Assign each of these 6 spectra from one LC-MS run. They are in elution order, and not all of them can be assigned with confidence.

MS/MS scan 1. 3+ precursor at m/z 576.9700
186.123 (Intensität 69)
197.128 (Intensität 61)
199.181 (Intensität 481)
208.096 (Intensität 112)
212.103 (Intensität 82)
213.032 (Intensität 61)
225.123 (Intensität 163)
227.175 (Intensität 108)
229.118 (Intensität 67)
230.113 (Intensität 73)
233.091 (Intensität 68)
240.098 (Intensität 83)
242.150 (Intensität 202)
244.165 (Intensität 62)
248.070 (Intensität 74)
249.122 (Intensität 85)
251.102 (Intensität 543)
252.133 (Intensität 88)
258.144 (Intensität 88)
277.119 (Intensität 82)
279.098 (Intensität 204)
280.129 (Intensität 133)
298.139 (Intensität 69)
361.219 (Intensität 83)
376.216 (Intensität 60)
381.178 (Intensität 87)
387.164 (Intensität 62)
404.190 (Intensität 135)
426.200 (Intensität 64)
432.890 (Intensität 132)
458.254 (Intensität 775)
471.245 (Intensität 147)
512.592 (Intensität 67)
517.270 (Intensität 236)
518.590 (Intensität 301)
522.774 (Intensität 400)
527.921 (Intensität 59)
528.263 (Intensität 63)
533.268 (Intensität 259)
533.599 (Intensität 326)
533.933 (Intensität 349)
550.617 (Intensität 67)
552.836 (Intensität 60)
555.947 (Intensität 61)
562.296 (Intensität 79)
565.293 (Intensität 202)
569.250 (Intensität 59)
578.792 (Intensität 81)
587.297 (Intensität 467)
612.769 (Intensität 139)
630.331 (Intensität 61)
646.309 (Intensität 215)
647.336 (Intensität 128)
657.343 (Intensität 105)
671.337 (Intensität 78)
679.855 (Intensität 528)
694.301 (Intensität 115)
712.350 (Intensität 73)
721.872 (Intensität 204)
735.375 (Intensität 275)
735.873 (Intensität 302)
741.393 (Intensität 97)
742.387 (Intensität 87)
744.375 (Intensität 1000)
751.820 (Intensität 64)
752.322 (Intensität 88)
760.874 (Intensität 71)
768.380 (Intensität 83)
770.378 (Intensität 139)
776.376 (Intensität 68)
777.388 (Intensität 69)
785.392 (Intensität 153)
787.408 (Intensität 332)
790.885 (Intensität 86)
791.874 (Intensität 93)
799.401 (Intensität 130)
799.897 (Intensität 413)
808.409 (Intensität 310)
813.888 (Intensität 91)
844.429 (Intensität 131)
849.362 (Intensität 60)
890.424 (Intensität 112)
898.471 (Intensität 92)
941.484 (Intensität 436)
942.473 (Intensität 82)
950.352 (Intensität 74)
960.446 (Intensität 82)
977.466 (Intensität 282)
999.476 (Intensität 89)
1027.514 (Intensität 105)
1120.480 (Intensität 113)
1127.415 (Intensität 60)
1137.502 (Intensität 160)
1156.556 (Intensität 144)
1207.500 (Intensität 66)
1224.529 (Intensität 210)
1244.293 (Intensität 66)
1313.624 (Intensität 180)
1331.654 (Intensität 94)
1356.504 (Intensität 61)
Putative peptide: LQEK[+57.0215]EELRELNDR (75%) or other (25%)
Annotated peaks: 404.190: y3 | 517.270: y4 | 646.309: y5 | 458.254: y7++ | 522.774: y8++ | 587.297: y9++ | 679.855: y10++ | 744.375: y11++ | 808.409: y12++ | 242.150: b2 | 387.164: y3-NH3 | 785.392: y6-NH3 | 898.471: y7-NH3 | 1027.514: y8-NH3 | 1156.556: y9-NH3 | 671.337: y10-NH3++ | 735.375: y11-H2O++ | 799.401: y12-H2O++ | 799.897: y12-NH3++ | 225.123: b2-NH3 | 735.873: y11-H2O++ iso1

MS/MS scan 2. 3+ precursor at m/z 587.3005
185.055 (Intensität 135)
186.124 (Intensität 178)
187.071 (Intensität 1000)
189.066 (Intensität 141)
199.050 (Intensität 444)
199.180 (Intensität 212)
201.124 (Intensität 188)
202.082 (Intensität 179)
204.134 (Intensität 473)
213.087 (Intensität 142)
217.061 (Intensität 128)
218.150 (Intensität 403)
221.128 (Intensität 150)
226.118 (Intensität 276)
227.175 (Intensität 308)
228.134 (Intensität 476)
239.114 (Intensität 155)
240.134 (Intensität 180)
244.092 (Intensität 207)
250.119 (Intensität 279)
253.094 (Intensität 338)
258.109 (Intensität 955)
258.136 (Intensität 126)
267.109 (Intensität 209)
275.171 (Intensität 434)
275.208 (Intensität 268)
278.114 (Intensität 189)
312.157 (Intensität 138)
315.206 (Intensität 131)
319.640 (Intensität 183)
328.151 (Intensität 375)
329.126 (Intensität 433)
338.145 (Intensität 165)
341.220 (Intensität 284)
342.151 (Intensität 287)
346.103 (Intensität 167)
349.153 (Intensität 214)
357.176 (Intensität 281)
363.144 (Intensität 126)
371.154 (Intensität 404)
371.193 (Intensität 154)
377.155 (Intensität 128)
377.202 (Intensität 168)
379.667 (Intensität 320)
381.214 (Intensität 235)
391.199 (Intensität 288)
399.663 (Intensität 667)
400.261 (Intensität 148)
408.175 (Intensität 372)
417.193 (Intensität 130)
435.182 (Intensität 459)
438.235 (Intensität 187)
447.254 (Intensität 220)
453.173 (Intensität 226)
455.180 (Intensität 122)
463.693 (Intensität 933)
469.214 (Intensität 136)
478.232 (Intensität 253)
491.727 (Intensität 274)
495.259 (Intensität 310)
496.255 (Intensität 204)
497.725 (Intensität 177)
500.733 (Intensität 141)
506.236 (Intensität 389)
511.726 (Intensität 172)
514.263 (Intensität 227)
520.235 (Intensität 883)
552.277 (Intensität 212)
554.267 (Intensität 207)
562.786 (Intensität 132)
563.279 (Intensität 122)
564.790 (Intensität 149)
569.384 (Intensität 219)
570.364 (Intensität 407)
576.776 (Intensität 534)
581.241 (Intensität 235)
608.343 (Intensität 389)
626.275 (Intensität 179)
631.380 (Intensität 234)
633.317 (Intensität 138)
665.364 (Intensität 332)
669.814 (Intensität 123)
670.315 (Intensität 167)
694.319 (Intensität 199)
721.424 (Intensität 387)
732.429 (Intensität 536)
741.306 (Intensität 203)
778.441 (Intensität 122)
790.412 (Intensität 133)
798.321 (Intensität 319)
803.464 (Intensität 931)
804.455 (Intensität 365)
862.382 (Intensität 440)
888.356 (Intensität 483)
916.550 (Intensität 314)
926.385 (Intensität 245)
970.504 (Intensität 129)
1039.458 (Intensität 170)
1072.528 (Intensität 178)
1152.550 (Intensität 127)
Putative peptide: C[+57.0215]K[+57.0215]AEHDQLLLNYAK (55%) or [+57.0215]-C[+57.0215]KAEHDQLLLNYAK (20%) or other (25%)
Annotated peaks for the first candidate: 218.150: y2 | 381.214: y3 | 495.259: y4 | 608.343: y5 | 721.424: y6 | 417.193: b3 | 342.151: b5++ | 798.321: b6 | 399.663: b6++ | 926.385: b7 | 463.693: b7++ | 1039.458: b8 | 520.235: b8++ | 1152.550: b9 | 576.776: b9++ | 633.317: b10++ | 201.124: y2-NH3 | 478.232: y4-NH3 | 329.126: b2-NH3 | 455.180: b7-NH3++ | 511.726: b8-NH3++ | 338.145: int AEH | 341.220: int LLN | 349.153: int NYA | 357.176: int DQL | 391.199: int LNY | 453.173: int AEHD

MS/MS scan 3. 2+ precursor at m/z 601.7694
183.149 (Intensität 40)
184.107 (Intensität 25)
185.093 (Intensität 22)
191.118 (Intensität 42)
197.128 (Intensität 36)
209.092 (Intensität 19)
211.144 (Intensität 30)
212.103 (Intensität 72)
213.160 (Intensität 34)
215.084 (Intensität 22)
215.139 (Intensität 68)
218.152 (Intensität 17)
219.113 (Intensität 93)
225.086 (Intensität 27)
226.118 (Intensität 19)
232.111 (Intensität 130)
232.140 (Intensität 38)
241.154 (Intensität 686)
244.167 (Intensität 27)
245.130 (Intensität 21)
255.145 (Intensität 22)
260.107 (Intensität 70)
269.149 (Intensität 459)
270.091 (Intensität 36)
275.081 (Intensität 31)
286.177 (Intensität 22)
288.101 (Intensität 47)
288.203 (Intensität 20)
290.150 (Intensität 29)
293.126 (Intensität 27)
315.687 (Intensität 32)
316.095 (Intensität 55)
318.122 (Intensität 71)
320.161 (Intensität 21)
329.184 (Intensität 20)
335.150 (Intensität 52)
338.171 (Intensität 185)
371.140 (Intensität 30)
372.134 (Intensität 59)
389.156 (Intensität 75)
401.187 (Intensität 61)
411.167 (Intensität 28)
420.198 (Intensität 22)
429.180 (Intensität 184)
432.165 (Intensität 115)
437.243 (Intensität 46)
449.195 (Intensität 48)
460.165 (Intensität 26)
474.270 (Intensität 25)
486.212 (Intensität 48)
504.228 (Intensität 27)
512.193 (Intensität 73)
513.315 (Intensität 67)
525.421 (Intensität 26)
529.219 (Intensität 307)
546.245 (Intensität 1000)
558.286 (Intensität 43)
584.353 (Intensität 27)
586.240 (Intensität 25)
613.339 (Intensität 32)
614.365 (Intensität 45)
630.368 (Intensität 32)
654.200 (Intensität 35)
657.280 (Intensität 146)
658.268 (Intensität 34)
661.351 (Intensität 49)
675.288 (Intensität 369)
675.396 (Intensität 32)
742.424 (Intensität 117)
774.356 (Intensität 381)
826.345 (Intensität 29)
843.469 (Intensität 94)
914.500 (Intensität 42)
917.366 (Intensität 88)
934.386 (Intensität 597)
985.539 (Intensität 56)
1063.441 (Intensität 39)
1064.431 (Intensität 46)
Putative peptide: [+26.0157]-LEC[+57.0215]VEPNC[+57.0215]R (90%)
Precursor mass error: +1.9 ppm | Cleavages seen: 6 of 8
Annotated peaks: 335.150: y2 | 449.195: y3 | 546.245: y4 | 675.288: y5 | 774.356: y6 | 934.386: y7 | 269.149: b2 | 429.180: b3 | 318.122: y2-NH3 | 432.165: y3-NH3 | 529.219: y4-NH3 | 917.366: y7-NH3 | 411.167: b3-H2O | 241.154: a2 | 401.187: a3 | 184.107: int PN-CO | 212.103: int PN | 232.111: int C[+57.0215]V-CO | 260.107: int C[+57.0215]V | 275.081: int NC[+57.0215] | 372.134: int PNC[+57.0215]

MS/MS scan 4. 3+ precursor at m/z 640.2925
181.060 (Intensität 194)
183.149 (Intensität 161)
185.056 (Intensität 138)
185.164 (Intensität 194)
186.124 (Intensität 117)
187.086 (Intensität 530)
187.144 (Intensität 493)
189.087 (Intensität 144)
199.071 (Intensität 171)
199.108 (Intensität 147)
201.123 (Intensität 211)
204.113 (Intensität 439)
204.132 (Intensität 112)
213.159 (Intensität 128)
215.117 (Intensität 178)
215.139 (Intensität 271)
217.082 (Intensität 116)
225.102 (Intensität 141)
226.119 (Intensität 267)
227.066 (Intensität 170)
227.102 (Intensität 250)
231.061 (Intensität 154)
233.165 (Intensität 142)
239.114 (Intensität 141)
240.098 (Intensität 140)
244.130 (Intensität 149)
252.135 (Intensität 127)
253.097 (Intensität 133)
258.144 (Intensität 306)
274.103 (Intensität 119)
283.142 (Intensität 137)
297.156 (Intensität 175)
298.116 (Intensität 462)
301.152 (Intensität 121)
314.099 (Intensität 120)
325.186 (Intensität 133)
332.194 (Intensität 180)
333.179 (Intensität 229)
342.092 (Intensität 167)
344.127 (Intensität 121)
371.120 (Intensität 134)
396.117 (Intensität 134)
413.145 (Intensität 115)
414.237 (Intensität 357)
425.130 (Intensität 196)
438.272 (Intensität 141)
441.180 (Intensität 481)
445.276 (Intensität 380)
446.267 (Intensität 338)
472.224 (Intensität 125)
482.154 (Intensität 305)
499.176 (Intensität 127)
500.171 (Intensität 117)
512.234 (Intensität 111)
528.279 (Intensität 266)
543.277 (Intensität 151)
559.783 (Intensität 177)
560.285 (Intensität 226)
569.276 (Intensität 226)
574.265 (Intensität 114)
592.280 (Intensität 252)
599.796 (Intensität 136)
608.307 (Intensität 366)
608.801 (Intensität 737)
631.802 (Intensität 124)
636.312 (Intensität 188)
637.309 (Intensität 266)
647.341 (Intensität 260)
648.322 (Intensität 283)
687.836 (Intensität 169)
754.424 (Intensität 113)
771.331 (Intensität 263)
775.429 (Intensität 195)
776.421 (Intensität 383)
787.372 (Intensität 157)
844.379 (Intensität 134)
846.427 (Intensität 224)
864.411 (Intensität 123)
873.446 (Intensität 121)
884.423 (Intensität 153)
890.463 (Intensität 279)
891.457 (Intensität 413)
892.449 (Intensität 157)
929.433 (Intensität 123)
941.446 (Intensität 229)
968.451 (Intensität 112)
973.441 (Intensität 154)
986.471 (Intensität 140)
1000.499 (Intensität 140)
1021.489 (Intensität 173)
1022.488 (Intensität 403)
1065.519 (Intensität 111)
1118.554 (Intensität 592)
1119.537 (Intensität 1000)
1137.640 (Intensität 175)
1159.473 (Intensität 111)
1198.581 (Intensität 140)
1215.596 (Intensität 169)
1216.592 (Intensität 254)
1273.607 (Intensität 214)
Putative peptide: WQDDTGPPMDKSDLGQ[+0.9840]K (90%)
Precursor mass error: +7.4 ppm | Cleavages seen: 10 of 16 | Protein: Inactive rhomboid protein 2 (RHBDF2, Q6PJF5) | Taxon: Homo sapiens
Annotated peaks: 333.179: y3 | 446.267: y4 | 648.322: y6 | 776.421: y7 | 891.457: y8 | 1022.488: y9 | 1119.537: y10 | 1216.592: y11 | 608.801: y11++ | 1273.607: y12 | 637.309: y12++ | 687.836: y13++ | 258.144: y2-H2O | 543.277: y5-H2O | 873.446: y8-H2O | 1198.581: y11-H2O | 599.796: y11-H2O++ | 298.116: b2-NH3 | 413.145: b3-NH3 | 252.135: int GPP | 274.103: int DTG | 344.127: int PMD | 441.180: int PPMD | 472.224: int PMDK | 569.276: int PPMDK

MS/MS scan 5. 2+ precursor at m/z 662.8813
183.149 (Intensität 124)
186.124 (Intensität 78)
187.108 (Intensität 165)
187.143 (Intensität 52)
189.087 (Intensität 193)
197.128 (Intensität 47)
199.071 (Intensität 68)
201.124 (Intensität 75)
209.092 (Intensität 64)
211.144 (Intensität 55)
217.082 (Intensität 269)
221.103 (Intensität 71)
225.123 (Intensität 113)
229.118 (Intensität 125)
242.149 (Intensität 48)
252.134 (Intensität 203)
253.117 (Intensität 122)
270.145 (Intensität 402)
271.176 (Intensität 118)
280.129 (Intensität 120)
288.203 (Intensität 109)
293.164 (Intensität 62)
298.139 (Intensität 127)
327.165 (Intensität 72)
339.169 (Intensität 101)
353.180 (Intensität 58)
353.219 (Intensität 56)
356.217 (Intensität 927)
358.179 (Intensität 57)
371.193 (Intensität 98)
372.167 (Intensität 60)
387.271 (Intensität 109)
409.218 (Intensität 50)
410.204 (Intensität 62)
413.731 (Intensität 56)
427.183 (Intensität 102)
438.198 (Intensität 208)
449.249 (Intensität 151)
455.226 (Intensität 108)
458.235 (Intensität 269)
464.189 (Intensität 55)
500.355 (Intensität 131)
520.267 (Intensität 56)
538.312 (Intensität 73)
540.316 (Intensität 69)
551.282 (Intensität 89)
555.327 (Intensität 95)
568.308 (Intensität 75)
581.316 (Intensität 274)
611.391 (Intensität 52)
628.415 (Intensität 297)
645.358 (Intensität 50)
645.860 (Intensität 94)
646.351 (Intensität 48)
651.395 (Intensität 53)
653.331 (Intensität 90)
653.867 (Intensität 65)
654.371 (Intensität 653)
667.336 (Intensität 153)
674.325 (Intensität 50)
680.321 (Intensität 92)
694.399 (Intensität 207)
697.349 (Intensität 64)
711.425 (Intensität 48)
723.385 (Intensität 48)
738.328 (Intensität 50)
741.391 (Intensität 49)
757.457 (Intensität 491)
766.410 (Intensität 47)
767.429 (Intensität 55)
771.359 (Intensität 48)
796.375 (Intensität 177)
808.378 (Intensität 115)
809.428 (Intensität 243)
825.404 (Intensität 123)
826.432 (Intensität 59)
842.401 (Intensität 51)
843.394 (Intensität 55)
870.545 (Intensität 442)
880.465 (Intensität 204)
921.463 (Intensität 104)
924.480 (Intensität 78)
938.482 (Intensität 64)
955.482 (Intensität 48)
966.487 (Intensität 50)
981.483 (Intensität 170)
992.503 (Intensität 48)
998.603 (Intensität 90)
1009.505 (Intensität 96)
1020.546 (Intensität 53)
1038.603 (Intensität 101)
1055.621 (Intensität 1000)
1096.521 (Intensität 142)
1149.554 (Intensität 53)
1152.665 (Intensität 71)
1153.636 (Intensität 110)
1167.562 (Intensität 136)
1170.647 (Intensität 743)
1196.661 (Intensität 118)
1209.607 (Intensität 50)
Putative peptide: [+26.0157]-KDGQIEQLVLR (90%)
Precursor mass error: -2.3 ppm | Cleavages seen: 9 of 10 | Protein: Inactive rhomboid protein 2 (RHBDF2, Q6PJF5) | Taxon: Homo sapiens
Annotated peaks: 288.203: y2 | 387.271: y3 | 500.355: y4 | 628.415: y5 | 757.457: y6 | 870.545: y7 | 998.603: y8 | 1055.621: y9 | 1170.647: y10 | 270.145: b2 | 327.165: b3 | 455.226: b4 | 568.308: b5 | 697.349: b6 | 825.404: b7 | 938.482: b8 | 271.176: y2-NH3 | 611.391: y5-NH3 | 1038.603: y9-NH3 | 252.134: b2-H2O | 253.117: b2-NH3 | 438.198: b4-NH3 | 551.282: b5-NH3 | 680.321: b6-NH3 | 808.378: b7-NH3 | 921.463: b8-NH3 | 1020.546: b9-NH3 | 242.149: a2 | 540.316: a5 | 654.371: prec-NH3++ | 353.180: int QIE-H2O | 371.193: int QIE

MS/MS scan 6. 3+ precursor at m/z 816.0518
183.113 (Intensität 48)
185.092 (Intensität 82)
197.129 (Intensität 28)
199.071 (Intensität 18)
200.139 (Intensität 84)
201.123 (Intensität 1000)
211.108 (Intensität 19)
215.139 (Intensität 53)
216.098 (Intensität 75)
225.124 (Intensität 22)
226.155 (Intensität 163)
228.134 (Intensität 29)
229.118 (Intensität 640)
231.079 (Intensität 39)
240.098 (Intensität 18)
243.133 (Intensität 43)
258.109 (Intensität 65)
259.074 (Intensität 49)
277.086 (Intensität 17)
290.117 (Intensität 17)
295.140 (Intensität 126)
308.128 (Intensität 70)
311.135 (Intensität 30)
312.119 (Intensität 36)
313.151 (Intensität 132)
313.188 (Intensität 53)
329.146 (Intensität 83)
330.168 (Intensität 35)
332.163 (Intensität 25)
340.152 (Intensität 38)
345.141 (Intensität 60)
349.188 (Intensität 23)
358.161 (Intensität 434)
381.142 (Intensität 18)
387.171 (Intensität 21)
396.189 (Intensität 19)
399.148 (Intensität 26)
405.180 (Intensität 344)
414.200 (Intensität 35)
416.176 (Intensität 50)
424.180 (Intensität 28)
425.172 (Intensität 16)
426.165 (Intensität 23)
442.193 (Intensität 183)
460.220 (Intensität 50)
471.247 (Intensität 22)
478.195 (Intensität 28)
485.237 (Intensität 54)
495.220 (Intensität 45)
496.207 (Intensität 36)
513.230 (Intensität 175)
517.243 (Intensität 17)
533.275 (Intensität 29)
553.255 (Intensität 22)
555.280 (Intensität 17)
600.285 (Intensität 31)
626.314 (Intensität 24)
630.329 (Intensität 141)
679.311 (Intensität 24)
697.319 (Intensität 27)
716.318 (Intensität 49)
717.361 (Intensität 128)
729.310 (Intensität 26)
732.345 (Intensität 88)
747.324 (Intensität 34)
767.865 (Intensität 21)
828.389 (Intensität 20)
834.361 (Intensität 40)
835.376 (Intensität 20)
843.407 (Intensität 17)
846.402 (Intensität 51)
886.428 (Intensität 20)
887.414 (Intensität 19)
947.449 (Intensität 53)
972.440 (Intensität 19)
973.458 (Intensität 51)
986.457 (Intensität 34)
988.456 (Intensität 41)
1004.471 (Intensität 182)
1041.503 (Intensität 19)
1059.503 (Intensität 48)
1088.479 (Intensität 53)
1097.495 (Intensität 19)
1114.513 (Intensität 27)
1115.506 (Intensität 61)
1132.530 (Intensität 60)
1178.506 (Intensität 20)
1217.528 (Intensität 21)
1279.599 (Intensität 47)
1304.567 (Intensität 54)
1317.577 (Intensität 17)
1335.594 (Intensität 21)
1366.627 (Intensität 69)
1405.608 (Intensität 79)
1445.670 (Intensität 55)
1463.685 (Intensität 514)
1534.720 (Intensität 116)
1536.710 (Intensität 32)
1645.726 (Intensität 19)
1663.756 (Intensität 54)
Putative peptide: none found

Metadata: The biological source of the sample is Homo sapiens. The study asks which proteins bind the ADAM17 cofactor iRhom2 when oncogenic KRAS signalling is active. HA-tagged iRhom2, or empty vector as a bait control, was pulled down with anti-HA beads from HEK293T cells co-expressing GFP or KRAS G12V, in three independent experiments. Experimental condition: material: cells (anti-HA immunoprecipitate); genotype: HA-iRhom2 wild type; treatment: GFP control; medium: DMEM high glucose with 10% FBS; extract: anti-HA pull-down, on-bead tryptic digest. enzyme=trypsin. Setup: Q Exactive, HCD.